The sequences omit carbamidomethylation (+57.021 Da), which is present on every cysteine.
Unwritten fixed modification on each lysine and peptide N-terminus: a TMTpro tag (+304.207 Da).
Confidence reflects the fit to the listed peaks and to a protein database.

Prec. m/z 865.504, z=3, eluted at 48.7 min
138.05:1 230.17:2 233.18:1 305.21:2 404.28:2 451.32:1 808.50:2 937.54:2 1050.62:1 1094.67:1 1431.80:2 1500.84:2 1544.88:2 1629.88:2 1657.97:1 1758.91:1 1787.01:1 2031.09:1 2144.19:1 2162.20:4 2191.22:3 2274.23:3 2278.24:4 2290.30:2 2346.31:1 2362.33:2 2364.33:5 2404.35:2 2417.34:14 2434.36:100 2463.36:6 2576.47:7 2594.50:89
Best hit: VKEESSYLLESNRK
P(correct): 90%
Molecular formula: C96[13C]21H195N23[15N]6O35
Matched intensity: 43%
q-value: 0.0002
Protein match: Protein RUFY3 (Rufy3, Q5FVJ0)
Observed mass: 2593.490 Da
Fragment annotation: 2594.50 precursor+; 2191.22 y13+; 1500.84 y10+; 808.50 y4+; 1544.88 b8+; 1431.80 b7+; 404.28 b1+; 1629.88 y11+; 937.54 y5+; 305.21 whole tag; 1758.91 y12+; 1050.62 y6+; 1787.01 b10+; 1094.67 b4+; 1657.97 b9+; 2144.19 b13+; 451.32 y1+

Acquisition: organism=Rattus norvegicus. Conditions of this sample: material: hippocampus; time: aged (70 weeks old at start); tmt mix: ethanol gavage and water gavage rats; fraction: 7. enzyme=trypsin. The peptides were measured on Q Exactive HF.